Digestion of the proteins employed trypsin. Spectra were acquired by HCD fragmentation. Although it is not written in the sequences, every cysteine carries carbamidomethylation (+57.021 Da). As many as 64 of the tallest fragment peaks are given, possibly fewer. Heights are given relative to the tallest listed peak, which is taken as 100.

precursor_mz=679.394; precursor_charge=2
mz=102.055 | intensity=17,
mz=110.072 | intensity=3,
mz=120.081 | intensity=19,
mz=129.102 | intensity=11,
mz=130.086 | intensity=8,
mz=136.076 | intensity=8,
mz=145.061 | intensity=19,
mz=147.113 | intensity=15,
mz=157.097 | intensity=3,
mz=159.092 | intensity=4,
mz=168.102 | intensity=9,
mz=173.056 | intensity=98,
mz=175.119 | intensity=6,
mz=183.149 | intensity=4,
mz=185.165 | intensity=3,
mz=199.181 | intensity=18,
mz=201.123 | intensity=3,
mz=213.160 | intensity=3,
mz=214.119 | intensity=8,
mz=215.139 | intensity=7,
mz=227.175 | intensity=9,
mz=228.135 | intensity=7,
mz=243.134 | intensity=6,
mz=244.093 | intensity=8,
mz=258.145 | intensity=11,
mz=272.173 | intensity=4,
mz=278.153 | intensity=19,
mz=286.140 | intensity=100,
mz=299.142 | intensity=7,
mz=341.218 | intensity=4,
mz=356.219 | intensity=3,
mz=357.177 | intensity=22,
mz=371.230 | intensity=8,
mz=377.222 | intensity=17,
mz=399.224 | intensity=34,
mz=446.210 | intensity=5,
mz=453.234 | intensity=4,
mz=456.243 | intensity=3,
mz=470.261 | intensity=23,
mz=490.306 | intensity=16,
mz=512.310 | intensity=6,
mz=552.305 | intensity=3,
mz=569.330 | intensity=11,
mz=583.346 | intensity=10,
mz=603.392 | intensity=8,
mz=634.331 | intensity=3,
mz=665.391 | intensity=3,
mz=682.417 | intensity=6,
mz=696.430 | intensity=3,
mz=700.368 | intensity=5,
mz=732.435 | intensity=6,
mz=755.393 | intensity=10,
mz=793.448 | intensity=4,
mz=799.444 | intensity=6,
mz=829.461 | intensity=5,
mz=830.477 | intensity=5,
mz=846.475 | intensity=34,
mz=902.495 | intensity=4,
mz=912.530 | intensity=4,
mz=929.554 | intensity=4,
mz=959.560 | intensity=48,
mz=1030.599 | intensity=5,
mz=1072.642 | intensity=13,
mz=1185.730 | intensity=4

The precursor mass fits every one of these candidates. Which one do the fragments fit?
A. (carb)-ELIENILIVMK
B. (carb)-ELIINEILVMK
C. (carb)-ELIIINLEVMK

Chosen: B ((carb)-ELIINEILVMK).

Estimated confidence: high
Interpreted peaks: b2 at 286.140, b1 at 173.056, y8 at 959.560, y7 at 846.475, b3 at 399.224, IINE internal at 470.261, INE internal at 357.177, a1 at 145.061, y2 at 278.153, LI-CO internal at 199.181, y3 at 377.222, immonium E at 102.055, y4 at 490.306, y1 at 147.113, y9 at 1072.642, a2 at 258.145, y1-H2O at 129.102, b6 at 755.393, LI internal at 227.175, y5 at 603.392, y1-NH3 at 130.086, NE internal at 244.093, a3 at 371.230, EI-CO internal at 215.139, IN internal at 228.135, b4 at 512.310, y6 at 732.435, EI internal at 243.134, IIN internal at 341.218, y10 at 1185.730, LV internal at 213.160, EIL internal at 356.219, LV-CO internal at 185.165